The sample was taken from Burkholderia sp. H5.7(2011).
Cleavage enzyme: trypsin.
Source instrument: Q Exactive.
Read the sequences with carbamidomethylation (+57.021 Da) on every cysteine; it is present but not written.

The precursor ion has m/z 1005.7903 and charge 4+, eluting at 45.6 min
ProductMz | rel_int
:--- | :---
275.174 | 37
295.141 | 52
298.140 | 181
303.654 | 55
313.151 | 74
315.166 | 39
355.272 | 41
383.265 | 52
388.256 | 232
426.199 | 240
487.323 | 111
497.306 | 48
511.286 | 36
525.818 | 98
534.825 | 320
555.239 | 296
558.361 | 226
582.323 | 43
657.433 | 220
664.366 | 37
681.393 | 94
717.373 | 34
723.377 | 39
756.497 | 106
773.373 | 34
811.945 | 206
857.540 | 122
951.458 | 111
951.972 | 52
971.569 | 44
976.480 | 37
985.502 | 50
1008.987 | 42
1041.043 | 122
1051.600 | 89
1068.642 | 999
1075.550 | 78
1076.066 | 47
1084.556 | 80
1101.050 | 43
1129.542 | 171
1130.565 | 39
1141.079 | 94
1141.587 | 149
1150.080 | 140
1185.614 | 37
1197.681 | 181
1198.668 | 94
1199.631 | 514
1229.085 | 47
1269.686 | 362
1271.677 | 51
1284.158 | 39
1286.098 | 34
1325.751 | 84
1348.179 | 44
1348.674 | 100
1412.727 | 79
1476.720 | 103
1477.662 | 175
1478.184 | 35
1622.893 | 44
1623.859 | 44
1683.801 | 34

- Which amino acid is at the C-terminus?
  That is lysine (K).

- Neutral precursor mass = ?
  4019.132 Da, found by subtracting 1.00728 from the m/z and multiplying the difference by 4.

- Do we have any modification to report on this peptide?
  Modifications to report: none.

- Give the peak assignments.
  275.174 (y2); 295.141 (internal-PNT-H2O); 298.140 (internal-PAE); 313.151 (internal-PNT); 315.166 (internal-GEK); 355.272 (a4); 383.265 (b4); 388.256 (y3); 426.199 (internal-PAEQ); 487.323 (y4); 497.306 (b5); 511.286 (internal-PVGEK); 525.818 (y10-H2O++); 534.825 (y10++); 555.239 (internal-PAEQE); 558.361 (y5); 582.323 (internal-PNTVVA); 657.433 (y6); 723.377 (b20+++); 756.497 (y7); 811.945 (y15++); 857.540 (y8); 971.569 (y9); 1041.043 (b19++); 1051.600 (y10-NH3); 1068.642 (y10); 1075.550 (b20-H2O++); 1076.066 (b20-NH3++); 1084.556 (b20++); 1141.079 (b21-H2O++); 1141.587 (b21-NH3++); 1150.080 (b21++); 1197.681 (y11); 1199.631 (b22++); 1269.686 (b12); 1325.751 (y12); 1348.179 (b25++); 1348.674 (b25++ isotope); 1476.720 (b27++); 1622.893 (y15)

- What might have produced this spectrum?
  VVAINPVGEKFDPHQHQAISMVPAEQEPNTVVAVLQK, 90%

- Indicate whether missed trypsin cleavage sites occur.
  It contains 1, located after K10.

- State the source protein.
  Protein GrpE (grpE, A0A1R1J432, Burkholderia ubonensis), residues 125 to 161 (not unique: other genes encoding it, 1).

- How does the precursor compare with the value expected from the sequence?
  Expected m/z 1005.7807; deviation +9.5 ppm.

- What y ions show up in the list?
  y2, y3, y4, y5, y6, y7, y8, y9, y10, y11, y12 and y15.